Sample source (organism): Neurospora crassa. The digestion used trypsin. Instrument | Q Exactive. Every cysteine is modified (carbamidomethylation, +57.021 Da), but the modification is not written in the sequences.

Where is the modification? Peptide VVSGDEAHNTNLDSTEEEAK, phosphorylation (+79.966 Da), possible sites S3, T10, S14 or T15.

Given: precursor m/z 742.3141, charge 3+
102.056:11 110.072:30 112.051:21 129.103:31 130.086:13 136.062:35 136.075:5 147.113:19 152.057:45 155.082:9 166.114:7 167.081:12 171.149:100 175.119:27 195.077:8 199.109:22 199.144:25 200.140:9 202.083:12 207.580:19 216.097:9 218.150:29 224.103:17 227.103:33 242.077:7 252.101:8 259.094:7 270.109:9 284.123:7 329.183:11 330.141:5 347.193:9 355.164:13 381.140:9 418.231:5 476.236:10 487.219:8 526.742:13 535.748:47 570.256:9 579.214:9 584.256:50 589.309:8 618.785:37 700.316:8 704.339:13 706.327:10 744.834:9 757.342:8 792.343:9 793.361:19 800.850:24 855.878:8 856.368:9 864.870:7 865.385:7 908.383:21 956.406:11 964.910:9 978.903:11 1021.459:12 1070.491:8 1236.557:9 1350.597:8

Result: site S3, VVS[Phospho]GDEAHNTNLDSTEEEAK. ion(s): y11++ at 618.785, y11 at 1236.557 and y12 at 1350.597 | fits: S3 | does not fit: T10. With the modification on S3 there is a fit to y11++ at 618.785, y7 at 793.361 and y8 at 908.383; with it on S14 there is not. ion(s): y11++ at 618.785, y7 at 793.361 and y8 at 908.383 | fits: S3 | does not fit: T15.

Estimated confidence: strong
Fragment matches:
- E immonium, 102.056
- H immonium, 110.072
- y1-H2O, 129.103
- y1-NH3, 130.086
- y1, 147.113
- a2, 171.149
- b2, 199.144
- y2-H2O, 200.140
- y2, 218.150
- y3-H2O, 329.183
- NTN internal, 330.141
- y3, 347.193
- y4, 476.236
- y11++, 618.785
- y6, 706.327
- y7, 793.361
- y8, 908.383
- y18-H3PO4++, 964.910
- y9, 1021.459
- y11, 1236.557
- y12, 1350.597